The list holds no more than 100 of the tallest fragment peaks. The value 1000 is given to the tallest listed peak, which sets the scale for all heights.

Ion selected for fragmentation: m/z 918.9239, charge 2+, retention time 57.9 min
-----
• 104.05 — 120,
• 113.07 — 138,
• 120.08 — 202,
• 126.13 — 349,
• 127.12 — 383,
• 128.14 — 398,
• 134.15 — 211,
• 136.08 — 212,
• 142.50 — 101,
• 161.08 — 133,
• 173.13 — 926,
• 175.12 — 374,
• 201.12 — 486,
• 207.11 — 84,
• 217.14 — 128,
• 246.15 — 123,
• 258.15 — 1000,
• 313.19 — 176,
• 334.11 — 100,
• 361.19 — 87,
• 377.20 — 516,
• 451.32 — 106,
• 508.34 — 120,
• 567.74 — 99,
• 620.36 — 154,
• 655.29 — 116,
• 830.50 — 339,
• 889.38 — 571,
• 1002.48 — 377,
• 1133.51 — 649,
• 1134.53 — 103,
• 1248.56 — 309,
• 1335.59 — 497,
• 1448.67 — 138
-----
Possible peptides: {"TVGMLSN[Deamidated]MISFYDMAR": "99%"}
Precursor error: +4.2 ppm; Share of listed intensity explained: 68%; Backbone bonds with an ion: 12 of 15; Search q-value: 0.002; Source protein: V-type proton ATPase catalytic subunit A (Atp6v1a, P50516); Residues: 537-552; Protein's organism: Mus musculus; Observed mass: 1835.833 Da; Residues whose order the peaks leave open: T1-V2, S10-F11, Y12-D13
Interpreted peaks:
ion	m/z
immonium M	104.05
immonium F	120.08
immonium Y	136.08
a2	173.13
y1	175.12
b2	201.12
y2	246.15
b3	258.15
internal SN[Deamidated]M	334.11
y3	377.20
y5	655.29
y7	889.38
y8	1002.48
y9	1133.51
y10	1248.56
y11	1335.59
y12	1448.67

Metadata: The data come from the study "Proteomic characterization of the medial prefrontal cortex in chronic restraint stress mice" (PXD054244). Organism(s): Mus musculus. Sample details: material: medial prefrontal cortex. The protease used was trypsin. Data were collected on Orbitrap Fusion Lumos.